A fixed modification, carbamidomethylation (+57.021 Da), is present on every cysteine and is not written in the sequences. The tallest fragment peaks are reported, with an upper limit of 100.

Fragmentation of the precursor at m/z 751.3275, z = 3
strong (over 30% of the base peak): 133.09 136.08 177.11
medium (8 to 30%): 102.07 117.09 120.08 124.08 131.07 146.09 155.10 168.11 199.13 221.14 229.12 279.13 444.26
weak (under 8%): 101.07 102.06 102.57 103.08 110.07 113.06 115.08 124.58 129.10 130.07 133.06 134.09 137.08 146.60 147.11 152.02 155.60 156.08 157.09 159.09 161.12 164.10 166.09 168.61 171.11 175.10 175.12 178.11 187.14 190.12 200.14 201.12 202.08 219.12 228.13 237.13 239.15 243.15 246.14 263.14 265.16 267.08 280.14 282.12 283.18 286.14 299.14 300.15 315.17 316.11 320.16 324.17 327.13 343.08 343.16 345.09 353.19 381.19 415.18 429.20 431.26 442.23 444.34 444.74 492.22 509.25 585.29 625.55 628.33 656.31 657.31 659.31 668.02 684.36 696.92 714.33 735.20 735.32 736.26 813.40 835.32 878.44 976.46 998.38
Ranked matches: not identified
Measured neutral mass: 2250.961 Da

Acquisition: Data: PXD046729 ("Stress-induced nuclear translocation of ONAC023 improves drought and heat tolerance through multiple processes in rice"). Species: Oryza sativa. The study asks how the rice NAC transcription factor ONAC023 is moved into the nucleus under drought and heat stress. Anti-FLAG immunoprecipitation followed by mass spectrometry was done on seedlings of a line overexpressing FLAG-tagged ONAC023 and on wild-type seedlings, after drought or heat stress, in two repeats, to find interacting proteins. Recorded for this sample: strain: Zhonghua 11 (japonica); material: seedlings; extract: anti-FLAG immunoprecipitation, in-gel trypsin digest. What were the spectra measured on? LTQ Orbitrap Velos. Fragment m/z values are accurate only to about 0.5.